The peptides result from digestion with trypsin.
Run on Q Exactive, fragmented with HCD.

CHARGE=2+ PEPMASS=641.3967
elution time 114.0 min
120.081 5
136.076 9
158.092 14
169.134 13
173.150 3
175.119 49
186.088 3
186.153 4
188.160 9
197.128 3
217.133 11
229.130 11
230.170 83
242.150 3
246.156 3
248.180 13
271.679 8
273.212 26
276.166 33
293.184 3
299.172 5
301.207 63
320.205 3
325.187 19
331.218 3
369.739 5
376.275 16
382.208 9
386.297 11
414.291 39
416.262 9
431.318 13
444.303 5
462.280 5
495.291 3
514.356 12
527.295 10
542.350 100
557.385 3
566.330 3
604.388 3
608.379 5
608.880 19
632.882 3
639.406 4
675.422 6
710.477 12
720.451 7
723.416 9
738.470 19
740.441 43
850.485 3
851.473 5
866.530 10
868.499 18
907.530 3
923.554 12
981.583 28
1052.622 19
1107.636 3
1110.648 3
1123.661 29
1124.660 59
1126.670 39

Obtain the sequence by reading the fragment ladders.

Precursor m/z 641.3967 at 2+ works out to 1280.779 Da neutral mass.

y ions: C-terminus first, starting mass water plus a proton (19.018):
y1 175.119: +156.101 = R
y2 246.156: +71.037 = A
y4 416.262: +170.106 = tentatively A + V, or G + L/I, order unknown
y 740.441: +324.179 = a stretch of undetermined residues
y 868.499: +128.058 = Q
y 981.583: +113.084 = L/I
Last y ion to MH+: 300.20 = A with the terminal +229.16

b ions: N-terminus first, starting mass one proton (1.007):
b1 301.207: +300.200 = A with the terminal +229.16
b2 414.291: +113.084 = L/I
b3 542.350: +128.059 = Q
b4 639.406: +97.056 = P
b5 738.470: +99.064 = V
b6 866.530: +128.060 = Q
b7 923.554: +57.024 = G
Gap from the last b ion to MH+ - H2O: 340.22 = a stretch of undetermined residues

Between the cleavages of b 923.554 and y 246.156, by the precursor mass: 113.08 = L/I

Match: [+229.1629]-ALQPVQGLAR, calculated mass 1280.777 Da. The steps do not tell L from I, so the letters chosen there are not shown by the ladders.

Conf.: 0.99
Fragment ions:
158.092	y_1-NH3
169.134	internal PV-CO
175.119	y_1
186.088	internal QG
197.128	internal PV
229.130	y_2-NH3
230.170	tag ion
242.150	internal LQ
246.156	y_2
273.212	a_1
299.172	internal QGL
301.207	b_1
325.187	internal QPV
382.208	internal PVQG
386.297	a_2
414.291	b_2
416.262	y_4
495.291	internal PVQGL
514.356	a_3
527.295	y_5-NH3
542.350	b_3
566.330	internal PVQGLA
632.882	p-NH3++
639.406	b_4
710.477	a_5
723.416	y_7-NH3
738.470	b_5
740.441	y_7
851.473	y_8-NH3
866.530	b_6
868.499	y_8
923.554	b_7
981.583	y_9